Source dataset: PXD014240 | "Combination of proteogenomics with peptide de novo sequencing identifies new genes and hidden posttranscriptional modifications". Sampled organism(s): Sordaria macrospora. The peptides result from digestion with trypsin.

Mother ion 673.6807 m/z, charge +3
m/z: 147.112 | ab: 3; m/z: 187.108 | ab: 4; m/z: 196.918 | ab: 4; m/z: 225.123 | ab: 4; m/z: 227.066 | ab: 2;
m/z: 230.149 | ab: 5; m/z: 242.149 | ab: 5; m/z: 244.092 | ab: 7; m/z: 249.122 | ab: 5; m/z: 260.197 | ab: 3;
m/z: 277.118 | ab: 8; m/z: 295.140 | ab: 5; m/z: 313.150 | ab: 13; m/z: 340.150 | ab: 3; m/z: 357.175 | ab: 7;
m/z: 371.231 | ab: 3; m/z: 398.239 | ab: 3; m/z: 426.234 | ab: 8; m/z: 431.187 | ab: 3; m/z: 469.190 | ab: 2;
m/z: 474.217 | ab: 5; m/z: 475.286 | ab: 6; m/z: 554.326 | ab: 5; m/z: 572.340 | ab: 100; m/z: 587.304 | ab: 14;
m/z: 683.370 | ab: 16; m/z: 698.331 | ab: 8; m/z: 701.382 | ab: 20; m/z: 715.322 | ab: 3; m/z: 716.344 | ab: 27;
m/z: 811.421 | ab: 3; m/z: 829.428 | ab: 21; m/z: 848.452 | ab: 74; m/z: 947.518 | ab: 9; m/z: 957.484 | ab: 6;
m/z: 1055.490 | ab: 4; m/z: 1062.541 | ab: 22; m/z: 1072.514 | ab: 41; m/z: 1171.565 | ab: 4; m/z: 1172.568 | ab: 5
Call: TKEDIELQDVFEPSQLK [very high]
Modifications: none
Elemental formula: C89H143N21O32
Calculated mass: 2018.0208 Da
Error: -0.3 ppm
Intensity explained: 94%
Source protein: Transcription elongation factor Spt6 (SMACR_06525, A0A8S8ZCZ9)
Residues: 241-257
Neutral mass: 2018.020 Da
Residues the ladder does not order: T1-K2, E3-D4, S14-Q15
Fragment ions:
m/z: 147.112 | ab: 3 | ion: y1; m/z: 187.108 | ab: 4 | ion: n/a; m/z: 196.918 | ab: 4 | ion: n/a; m/z: 225.123 | ab: 4 | ion: n/a; m/z: 227.066 | ab: 2 | ion: n/a;
m/z: 230.149 | ab: 5 | ion: b2; m/z: 242.149 | ab: 5 | ion: LQ internal; m/z: 244.092 | ab: 7 | ion: QD internal; m/z: 249.122 | ab: 5 | ion: FE-CO internal; m/z: 260.197 | ab: 3 | ion: y2;
m/z: 277.118 | ab: 8 | ion: FE internal; m/z: 295.140 | ab: 5 | ion: PSQ-H2O internal; m/z: 313.150 | ab: 13 | ion: PSQ internal; m/z: 340.150 | ab: 3 | ion: n/a; m/z: 357.175 | ab: 7 | ion: LQD internal;
m/z: 371.231 | ab: 3 | ion: y3-NH3; m/z: 398.239 | ab: 3 | ion: n/a; m/z: 426.234 | ab: 8 | ion: PSQL internal; m/z: 431.187 | ab: 3 | ion: n/a; m/z: 469.190 | ab: 2 | ion: n/a;
m/z: 474.217 | ab: 5 | ion: b4; m/z: 475.286 | ab: 6 | ion: y4; m/z: 554.326 | ab: 5 | ion: y5-H2O; m/z: 572.340 | ab: 100 | ion: y5; m/z: 587.304 | ab: 14 | ion: b5;
m/z: 683.370 | ab: 16 | ion: y6-H2O; m/z: 698.331 | ab: 8 | ion: b6-H2O; m/z: 701.382 | ab: 20 | ion: y6; m/z: 715.322 | ab: 3 | ion: n/a; m/z: 716.344 | ab: 27 | ion: b6;
m/z: 811.421 | ab: 3 | ion: b7-H2O; m/z: 829.428 | ab: 21 | ion: b7; m/z: 848.452 | ab: 74 | ion: y7; m/z: 947.518 | ab: 9 | ion: y8; m/z: 957.484 | ab: 6 | ion: b8;
m/z: 1055.490 | ab: 4 | ion: b9-NH3; m/z: 1062.541 | ab: 22 | ion: y9; m/z: 1072.514 | ab: 41 | ion: b9; m/z: 1171.565 | ab: 4 | ion: b10; m/z: 1172.568 | ab: 5 | ion: b10 iso1